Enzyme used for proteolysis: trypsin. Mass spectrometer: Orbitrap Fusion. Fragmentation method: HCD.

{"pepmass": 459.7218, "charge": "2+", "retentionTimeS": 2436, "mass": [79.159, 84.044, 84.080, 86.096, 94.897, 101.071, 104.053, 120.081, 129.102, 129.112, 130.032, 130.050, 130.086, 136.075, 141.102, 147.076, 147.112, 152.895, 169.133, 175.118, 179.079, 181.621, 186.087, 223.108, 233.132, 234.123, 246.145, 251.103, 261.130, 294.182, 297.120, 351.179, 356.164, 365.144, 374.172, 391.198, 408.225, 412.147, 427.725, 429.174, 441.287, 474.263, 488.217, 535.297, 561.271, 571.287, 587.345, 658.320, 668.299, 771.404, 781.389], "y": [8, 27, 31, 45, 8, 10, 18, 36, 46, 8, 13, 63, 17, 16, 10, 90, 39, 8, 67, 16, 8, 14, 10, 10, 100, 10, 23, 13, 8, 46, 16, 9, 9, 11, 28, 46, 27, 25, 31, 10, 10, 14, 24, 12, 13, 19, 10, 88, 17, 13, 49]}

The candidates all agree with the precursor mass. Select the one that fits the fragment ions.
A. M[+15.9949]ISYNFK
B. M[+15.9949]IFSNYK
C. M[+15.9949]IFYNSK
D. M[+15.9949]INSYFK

A.

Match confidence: high
Identified fragments: 84.080 K-NH3 immonium | 86.096 L/I immonium | 104.053 M immonium | 120.081 F immonium | 129.102 y1-H2O | 130.086 y1-NH3 | 136.075 Y immonium | 147.112 y1 | 233.132 a2 | 261.130 b2 | 294.182 y2 | 365.144 internal SYN | 391.198 y3-NH3 | 408.225 y3 | 427.725 p-CH4SO++ | 561.271 b5-CH4SO | 571.287 y4 | 658.320 y5 | 771.404 y6